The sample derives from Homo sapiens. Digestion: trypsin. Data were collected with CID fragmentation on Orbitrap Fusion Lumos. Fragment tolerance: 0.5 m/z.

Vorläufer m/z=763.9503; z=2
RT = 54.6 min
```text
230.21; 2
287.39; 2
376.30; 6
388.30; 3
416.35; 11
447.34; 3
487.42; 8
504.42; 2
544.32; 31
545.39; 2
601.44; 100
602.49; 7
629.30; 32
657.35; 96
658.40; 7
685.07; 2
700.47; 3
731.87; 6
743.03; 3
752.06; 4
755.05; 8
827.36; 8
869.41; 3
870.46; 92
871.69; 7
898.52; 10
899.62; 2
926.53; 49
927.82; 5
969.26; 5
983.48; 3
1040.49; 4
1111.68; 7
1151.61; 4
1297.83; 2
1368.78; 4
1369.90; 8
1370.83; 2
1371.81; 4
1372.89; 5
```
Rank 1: [+229.1629]-GEAGIP[+15.9949]GVPGAK[+229.1629]
Chance of being right: 75%
Matched peaks: {"376.30": "y1", "447.34": "y2", "504.42": "y3", "601.44": "y4", "700.47": "y5", "870.46": "y7", "983.48": "y8", "1111.68": "y10", "287.39": "b1", "416.35": "b2", "544.32": "b4", "657.35": "b5", "827.36": "b7", "926.53": "b8", "1151.61": "b11", "388.30": "a2", "629.30": "a5", "898.52": "a8", "755.05": "precursor-H2O²⁺", "545.39": "b4+i", "602.49": "y4+i", "658.40": "b5+i"}